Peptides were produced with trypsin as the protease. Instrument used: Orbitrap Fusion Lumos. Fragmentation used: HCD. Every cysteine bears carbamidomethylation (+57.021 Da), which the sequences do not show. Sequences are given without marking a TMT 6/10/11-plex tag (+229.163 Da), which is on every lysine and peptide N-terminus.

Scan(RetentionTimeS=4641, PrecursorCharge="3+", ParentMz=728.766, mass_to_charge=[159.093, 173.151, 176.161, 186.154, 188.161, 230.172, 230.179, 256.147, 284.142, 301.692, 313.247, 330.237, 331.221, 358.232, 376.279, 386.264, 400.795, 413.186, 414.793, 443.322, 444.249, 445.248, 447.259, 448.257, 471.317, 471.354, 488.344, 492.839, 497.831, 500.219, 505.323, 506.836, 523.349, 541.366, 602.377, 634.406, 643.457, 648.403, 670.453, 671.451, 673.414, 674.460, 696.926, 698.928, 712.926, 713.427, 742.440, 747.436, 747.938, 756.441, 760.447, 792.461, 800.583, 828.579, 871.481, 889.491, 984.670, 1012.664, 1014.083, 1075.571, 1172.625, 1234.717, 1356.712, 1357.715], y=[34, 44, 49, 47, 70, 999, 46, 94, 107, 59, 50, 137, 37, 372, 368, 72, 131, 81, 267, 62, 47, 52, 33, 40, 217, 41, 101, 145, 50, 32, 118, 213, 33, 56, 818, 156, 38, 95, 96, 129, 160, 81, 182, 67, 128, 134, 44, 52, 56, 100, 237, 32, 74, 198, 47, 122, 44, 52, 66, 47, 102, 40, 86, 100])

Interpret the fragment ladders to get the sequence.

Precursor m/z 728.766 at 3+ works out to 2183.276 Da neutral mass.

y series read C-terminus first; origin at water plus a proton (19.018):
y1 376.279: +357.261 = K(+229.16)
y2 505.323: +129.044 = E
y3 602.377: +97.054 = P
y4 673.414: +71.037 = A
y5 760.447: +87.033 = S
y6 889.491: +129.044 = E
y7 1075.571: +186.080 = W
y8 1172.625: +97.054 = P
y10 1356.712: +184.087 = a gap consistent with P + S
Spacing between the final y ion and MH+: 827.57 = a gap, not read here

Reading from the N-terminal end, the b series starts at a proton (1.007):
b1 358.232: +357.225 = Q with the terminal +229.16
b2 471.317: +113.085 = L/I
b3 828.579: +357.262 = K(+229.16)
b5 1012.664: +184.085 = a gap consistent with P + S

What the steps support is QLK[gap 184.085]PWESAPEK; they leave the rest open. L is written for L/I.

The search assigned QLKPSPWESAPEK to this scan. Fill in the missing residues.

184.085 Da is PS, whose residues add up to 184.085.
The peptide's calculated mass is 2183.256 Da.

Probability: 0.99
Peak identities: [(376.279, "y1 +K"), (505.323, "y2 +E"), (602.377, "y3 +P"), (301.692, "y3(2+)"), (673.414, "y4 +A"), (760.447, "y5 +S"), (889.491, "y6 +E"), (445.248, "y6(2+)"), (1075.571, "y7 +W"), (1172.625, "y8 +P"), (1356.712, "y10 +PS"), (358.232, "b1 +Q"), (471.317, "b2 +L"), (828.579, "b3 +K"), (414.793, "b3(2+)"), (1012.664, "b5 +PS"), (506.836, "b5(2+)"), (648.403, "b7(2+) +PW"), (712.926, "b8(2+) +E"), (756.441, "b9(2+) +S"), (742.440, "y5-H2O"), (871.481, "y6-H2O"), (497.831, "b5-H2O(2+)"), (747.436, "b9-H2O(2+)"), (330.237, "a1"), (443.322, "a2"), (800.583, "a3"), (984.670, "a5"), (256.147, "internal PW-CO"), (284.142, "internal PW"), (413.186, "internal PWE"), (471.354, "internal LK"), (500.219, "internal SPWE"), (159.093, "immonium W"), (230.172, "tag ion"), (713.427, "b8(2+) M+1"), (747.938, "b9-H2O(2+) M+1"), (1357.715, "y10 M+1")]